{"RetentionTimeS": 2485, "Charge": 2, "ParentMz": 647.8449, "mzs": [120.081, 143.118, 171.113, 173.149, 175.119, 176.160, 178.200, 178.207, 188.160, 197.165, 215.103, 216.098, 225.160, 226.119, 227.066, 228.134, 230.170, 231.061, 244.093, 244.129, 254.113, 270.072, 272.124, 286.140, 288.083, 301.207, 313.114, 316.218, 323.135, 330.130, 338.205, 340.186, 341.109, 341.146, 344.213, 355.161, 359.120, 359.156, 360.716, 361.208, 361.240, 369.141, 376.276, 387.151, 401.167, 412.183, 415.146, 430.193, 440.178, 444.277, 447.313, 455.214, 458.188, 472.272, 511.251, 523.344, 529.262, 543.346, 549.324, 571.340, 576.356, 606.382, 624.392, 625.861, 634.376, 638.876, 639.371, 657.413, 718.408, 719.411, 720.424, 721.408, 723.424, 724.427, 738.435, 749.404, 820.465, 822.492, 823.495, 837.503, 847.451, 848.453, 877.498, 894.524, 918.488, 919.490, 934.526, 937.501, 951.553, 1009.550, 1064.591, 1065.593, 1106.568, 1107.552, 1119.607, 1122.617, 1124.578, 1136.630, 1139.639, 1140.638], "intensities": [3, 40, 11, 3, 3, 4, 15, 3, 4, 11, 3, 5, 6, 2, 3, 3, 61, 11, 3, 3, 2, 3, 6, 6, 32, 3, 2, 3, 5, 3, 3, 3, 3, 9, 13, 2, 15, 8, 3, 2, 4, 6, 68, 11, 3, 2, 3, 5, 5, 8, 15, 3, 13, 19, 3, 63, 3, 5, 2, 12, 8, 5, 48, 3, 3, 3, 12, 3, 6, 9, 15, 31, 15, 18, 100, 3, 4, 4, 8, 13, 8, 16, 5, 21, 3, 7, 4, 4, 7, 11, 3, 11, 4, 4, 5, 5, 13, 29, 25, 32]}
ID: AVDDGVNTFK[+229.1629] [99%]
Modifications: a TMT 6/10/11-plex tag on K10 | Molecular formula: C54[13C]4H92N13[15N]O19 | Calculated monoisotopic mass: 1293.6768 Da | Error: -1.2 ppm | Share of listed intensity explained: 56% | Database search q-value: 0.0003
Fragment annotation: 120.08 = Imm-F, 143.12 = a2+, 171.11 = b2+, 215.10 = internal-VD, 216.10 = internal-NT, 230.17 = cleaved tag, 231.06 = internal-DD, 272.12 = internal-DGV, 286.14 = b3+, 288.08 = internal-DDG, 330.13 = internal-VDD, 376.28 = y1+, 387.15 = internal-VDDG, 401.17 = b4+, 430.19 = a5+, 440.18 = b5-H2O+, 458.19 = b5+, 523.34 = y2+, 606.38 = y3-H2O+, 624.39 = y3+, 720.42 = y4-H2O+, 721.41 = y4-NH3+, 738.44 = y4+, 837.50 = y5+, 877.50 = y6-NH3+, 894.52 = y6+, 1009.55 = y7+, 1106.57 = y8-H2O+, 1107.55 = y8-NH3+, 1124.58 = y8+

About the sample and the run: The sample derives from Mus musculus. The sample: run type: fraction series; material: liver; genotype: Hlcs floxed; time: 24 h fasted; tmt mix: eGFP-injected control and iCre-injected Hlcs liver knockout; fraction: 4. Enzyme: trypsin. Precursors were fragmented using HCD; instrument: Orbitrap Fusion Lumos.